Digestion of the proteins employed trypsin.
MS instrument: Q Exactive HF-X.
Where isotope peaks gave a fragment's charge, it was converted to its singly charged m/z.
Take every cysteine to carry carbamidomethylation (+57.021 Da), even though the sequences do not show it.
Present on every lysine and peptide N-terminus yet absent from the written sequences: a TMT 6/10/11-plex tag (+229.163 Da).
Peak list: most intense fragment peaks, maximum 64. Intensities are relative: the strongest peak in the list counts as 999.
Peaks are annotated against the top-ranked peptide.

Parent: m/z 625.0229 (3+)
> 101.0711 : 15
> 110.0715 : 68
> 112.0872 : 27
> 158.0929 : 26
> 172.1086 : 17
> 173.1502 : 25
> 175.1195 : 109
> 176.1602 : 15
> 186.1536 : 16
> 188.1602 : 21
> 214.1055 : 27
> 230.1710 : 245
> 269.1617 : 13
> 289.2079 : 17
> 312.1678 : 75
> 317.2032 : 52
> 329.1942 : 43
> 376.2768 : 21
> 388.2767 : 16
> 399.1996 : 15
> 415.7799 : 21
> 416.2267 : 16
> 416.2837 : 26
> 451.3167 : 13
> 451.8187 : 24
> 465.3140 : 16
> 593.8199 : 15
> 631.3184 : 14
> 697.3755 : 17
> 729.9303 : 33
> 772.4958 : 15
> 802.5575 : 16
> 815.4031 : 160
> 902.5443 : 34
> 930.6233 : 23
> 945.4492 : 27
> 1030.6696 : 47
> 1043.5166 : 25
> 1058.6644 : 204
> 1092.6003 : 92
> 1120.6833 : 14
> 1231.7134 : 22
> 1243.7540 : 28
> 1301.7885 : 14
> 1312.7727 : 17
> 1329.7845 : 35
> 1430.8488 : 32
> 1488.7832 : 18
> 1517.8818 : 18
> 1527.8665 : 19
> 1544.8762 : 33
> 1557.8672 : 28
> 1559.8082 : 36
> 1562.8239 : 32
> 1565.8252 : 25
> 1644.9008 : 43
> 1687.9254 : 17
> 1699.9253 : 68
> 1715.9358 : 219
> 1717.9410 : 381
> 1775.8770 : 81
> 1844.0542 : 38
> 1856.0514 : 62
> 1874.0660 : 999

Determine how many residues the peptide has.
Its length is 14 residues.

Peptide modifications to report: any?
No, none.

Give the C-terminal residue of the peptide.
R, arginine.

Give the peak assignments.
{"175.12": "y1+", "329.19": "y3+", "416.23": "y4+", "631.32": "y6+", "815.40": "y8+", "1043.52": "y10+", "317.20": "b1+", "415.78": "b4++", "465.31": "b5++", "1058.66": "b6+", "1329.78": "b9+", "1544.88": "b11+", "158.09": "y1-NH3+", "312.17": "y3-NH3+", "399.20": "y4-NH3+", "289.21": "a1+", "388.28": "a2+", "1030.67": "a6+", "1301.79": "a9+", "101.07": "imm(Q)", "112.09": "imm(R-NH3)", "230.17": "intact tag"}

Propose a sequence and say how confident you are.
SVGKVEPSSQSPGR
Confidence: 99%

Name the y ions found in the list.
y1, y3, y4, y6, y8 and y10.

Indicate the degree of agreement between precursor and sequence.
The error is -0.1 ppm relative to the theoretical m/z of 625.0230.

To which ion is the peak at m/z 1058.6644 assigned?
The ion observed at m/z 1058.6644 is b6+. It represents the first 6 residues (SVGKVE), charge 1+.

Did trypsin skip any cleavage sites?
1, C-terminal to K4.